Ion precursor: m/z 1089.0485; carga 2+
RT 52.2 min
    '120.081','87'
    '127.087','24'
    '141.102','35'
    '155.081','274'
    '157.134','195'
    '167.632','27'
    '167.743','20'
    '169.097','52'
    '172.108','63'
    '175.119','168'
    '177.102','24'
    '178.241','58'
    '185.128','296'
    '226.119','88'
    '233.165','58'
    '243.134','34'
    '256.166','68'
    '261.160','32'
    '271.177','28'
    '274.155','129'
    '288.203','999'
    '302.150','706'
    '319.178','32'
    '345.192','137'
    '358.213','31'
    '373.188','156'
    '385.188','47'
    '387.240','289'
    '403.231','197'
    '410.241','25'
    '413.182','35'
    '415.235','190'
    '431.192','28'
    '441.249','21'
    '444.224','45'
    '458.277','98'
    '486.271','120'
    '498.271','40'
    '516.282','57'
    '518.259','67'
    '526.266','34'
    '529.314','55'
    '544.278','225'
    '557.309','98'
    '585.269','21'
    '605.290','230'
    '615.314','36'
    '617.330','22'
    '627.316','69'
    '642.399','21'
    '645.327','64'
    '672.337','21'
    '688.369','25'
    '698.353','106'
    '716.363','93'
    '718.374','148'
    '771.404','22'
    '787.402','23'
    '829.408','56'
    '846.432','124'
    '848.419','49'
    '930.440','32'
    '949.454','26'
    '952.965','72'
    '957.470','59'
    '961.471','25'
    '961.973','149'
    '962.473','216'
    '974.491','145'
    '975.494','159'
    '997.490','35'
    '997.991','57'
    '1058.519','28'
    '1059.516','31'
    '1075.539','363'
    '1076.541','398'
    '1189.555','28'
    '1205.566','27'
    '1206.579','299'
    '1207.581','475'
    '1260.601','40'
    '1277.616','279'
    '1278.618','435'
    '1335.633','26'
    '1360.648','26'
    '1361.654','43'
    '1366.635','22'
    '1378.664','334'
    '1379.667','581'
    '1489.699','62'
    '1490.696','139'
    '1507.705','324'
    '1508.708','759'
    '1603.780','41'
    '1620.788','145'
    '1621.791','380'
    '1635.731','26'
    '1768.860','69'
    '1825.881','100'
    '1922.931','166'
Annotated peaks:
120.081  imm. F
157.134  a2
175.119  y1
185.128  b2
226.119  int APG
256.166  b3
271.177  y2-NH3
288.203  y2
302.150  int PGF
373.188  int APGF
403.231  y3
410.241  b5
415.235  int PGFI
518.259  y4
529.314  a6
544.278  int PGFIE
557.309  b6
605.290  y5
645.327  int PGFIET
718.374  y6
829.408  y7-NH3
846.432  y7
952.965  y17-NH3^2
957.470  y8-NH3
961.471  y17^2
974.491  y8
975.494  y8 M+1
1058.519  y9-NH3
1059.516  y9-NH3 M+1
1075.539  y9
1076.541  y9 M+1
1189.555  y10-NH3
1206.579  y10
1260.601  y11-NH3
1277.616  y11
1278.618  y11 M+1
1360.648  y12-H2O
1378.664  y12
1489.699  y13-H2O
1507.705  y13
1620.788  y14
Best candidate: AIAPGFIETAMTQQLSDDIR (prob. 0.99)
Formula: C94H153N25O32S | Monoisotopic mass: 2176.0834 Da | Cleavages seen: 17 of 19 | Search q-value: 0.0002 | Measured neutral mass: 2176.082 Da | Termini: one end was not made by the enzyme

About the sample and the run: The sample was prepared from Prevotella intermedia ATCC 25611 = DSM 20706. Prevotella intermedia was fractionated into membrane, soluble, detergent-extracted inner membrane and outer membrane vesicle samples to characterise its O-glycoproteome. Some membrane and vesicle samples were partially deglycosylated with trifluoromethanesulfonic acid. Proteins were separated by SDS-PAGE into 12 gel segments, digested and analysed by LC-MS/MS. Recorded for this sample: strain: ATCC 25611. Proteins were subjected to digestion with trypsin. Instrument: Orbitrap Fusion Lumos, HCD.